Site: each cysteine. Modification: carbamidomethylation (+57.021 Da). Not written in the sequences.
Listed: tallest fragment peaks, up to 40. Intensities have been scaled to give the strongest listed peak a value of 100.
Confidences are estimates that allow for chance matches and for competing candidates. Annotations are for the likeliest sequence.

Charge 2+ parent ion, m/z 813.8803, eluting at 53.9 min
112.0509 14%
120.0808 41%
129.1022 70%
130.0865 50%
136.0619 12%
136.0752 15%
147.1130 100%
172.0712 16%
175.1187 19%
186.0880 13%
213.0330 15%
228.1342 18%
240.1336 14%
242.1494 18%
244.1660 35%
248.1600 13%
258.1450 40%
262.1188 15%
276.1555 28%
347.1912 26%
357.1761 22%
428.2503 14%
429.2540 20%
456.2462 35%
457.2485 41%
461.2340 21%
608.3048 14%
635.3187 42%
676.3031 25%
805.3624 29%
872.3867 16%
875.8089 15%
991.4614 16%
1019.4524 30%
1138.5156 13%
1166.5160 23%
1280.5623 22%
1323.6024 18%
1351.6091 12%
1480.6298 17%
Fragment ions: 147.1130 y1 +K, 276.1555 y2 +E, 347.1912 y3 +A, 461.2340 y4 +N, 608.3048 y5 +F, 635.3187 y10 2+, 172.0712 b2 +NG, 872.3867 b8, 1019.4524 b9 +F, 1166.5160 b10 +F, 1280.5623 b11 +N, 1351.6091 b12 +A, 676.3031 b12 2+, 1480.6298 b13 +E, 129.1022 y1-H2O, 130.0865 y1-NH3, 258.1450 y2-H2O, 991.4614 a9, 1323.6024 a12, 805.3624 precursor-NH3 2+, 186.0880 internal NA, 262.1188 internal FN, 120.0808 Imm-F
Possible sequences:
1) NGADTREQFFNAEK [near certain, 99%]
Modified residues: none | Theoretical neutral mass: 1625.7434 Da | Precursor mass error: +1.6 ppm | Explained intensity: 67%

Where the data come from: The study covers Caenorhabditis elegans and Homo sapiens. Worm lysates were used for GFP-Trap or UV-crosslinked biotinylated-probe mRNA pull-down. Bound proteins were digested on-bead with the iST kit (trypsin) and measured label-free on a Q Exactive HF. Digestion: trypsin. MS instrument: Q Exactive HF | fragmentation: HCD.